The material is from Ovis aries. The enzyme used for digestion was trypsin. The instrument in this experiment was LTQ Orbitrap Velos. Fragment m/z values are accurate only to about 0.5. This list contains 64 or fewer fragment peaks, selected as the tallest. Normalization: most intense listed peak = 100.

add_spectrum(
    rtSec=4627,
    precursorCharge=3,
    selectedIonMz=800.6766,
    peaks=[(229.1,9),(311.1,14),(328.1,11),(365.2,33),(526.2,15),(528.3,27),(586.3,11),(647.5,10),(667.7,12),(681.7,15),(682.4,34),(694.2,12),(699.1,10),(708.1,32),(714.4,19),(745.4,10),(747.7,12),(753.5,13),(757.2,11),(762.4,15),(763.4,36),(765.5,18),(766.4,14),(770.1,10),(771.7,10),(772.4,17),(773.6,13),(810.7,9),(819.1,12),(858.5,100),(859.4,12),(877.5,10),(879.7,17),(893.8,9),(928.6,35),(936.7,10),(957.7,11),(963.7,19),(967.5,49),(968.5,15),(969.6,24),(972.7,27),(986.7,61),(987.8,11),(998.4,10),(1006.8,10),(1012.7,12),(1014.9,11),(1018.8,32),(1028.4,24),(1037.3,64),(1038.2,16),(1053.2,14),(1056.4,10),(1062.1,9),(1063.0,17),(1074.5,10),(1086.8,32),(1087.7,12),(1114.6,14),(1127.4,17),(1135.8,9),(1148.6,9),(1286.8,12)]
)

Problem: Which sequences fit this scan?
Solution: HGTDDGVVWM(+15.99)NWQGSWYSMK
Posterior probability: 99%

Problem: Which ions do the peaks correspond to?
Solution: 365.2 is y3+ +SMK; 528.3 is y4+ +Y; 714.4 is y5+ +W; 858.5 is y7+ +GS; 1286.8 is y10+ +NWQ; 810.7 is y12++ +WM(+15.99); 526.2 is b5+; 682.4 is b7+ +GV; 967.5 is b9+ +VW; 1114.6 is b10+ +M(+15.99); 708.1 is b12++ +NW; 1018.8 is b17++; 1062.1 is b18++ +S; 1127.4 is b19++ +M; 986.7 is y8+ or y16-H2O++; 1053.2 is y17++ or b18-H2O++; 859.4 is y7+ M+1

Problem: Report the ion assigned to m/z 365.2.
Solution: Ion: y3+. m/z: 365.2. Corresponds to the last 3 residues (SMK), charge 1+.

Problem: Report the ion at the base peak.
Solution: m/z 858.5 is identified as y7+, representing the last 7 residues (GSWYSMK), charge 1+.

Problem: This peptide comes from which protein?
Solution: Fibrinogen beta chain (JEQ12_007054, A0A836CUX2), residues 462 to 481; it is shared, with other genes numbering 1.

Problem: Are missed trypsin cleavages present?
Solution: No missed sites.